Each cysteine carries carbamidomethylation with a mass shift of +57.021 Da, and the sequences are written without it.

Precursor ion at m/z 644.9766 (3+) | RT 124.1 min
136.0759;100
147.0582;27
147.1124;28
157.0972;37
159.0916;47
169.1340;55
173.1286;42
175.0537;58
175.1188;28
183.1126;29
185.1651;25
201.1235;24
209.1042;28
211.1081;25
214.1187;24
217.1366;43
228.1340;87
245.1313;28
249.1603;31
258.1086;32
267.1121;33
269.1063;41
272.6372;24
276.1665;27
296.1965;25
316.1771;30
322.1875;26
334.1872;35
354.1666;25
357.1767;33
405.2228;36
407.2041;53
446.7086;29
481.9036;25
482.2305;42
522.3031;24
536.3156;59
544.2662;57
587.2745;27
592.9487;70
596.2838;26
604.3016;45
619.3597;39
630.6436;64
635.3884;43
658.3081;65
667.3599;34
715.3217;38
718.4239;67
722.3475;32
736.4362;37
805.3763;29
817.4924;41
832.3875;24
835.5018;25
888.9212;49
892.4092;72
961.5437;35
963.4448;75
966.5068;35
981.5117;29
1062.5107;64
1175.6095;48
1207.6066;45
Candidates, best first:
1. (carb)-IGFEHMIVASFNHMTR (strong, 90%)
Mods: carbamylation on the N-terminus
Molecular formula: C85H129N25O23S2
Mass error: -2.8 ppm
Bond coverage: 13 of 15
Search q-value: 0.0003
Order taken from the database: F3-E4, H5-M6
Ion assignments: [(157.0972, "b1+"), (175.1188, "y1+"), (214.1187, "b2+"), (272.6372, "y4++"), (276.1665, "y2+"), (407.2041, "y3+"), (446.7086, "y7++"), (482.2305, "y8++"), (544.2662, "y4+"), (592.9487, "y15+++"), (658.3081, "y5+"), (722.3475, "y12++"), (805.3763, "y6+"), (888.9212, "y15++"), (892.4092, "y7+"), (963.4448, "y8+"), (1062.5107, "y9+"), (1175.6095, "y10+")]

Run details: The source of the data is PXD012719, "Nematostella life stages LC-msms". Origin (species): Nematostella vectensis. Protein cleavage by trypsin. MS/MS on Q Exactive, fragmentation by HCD.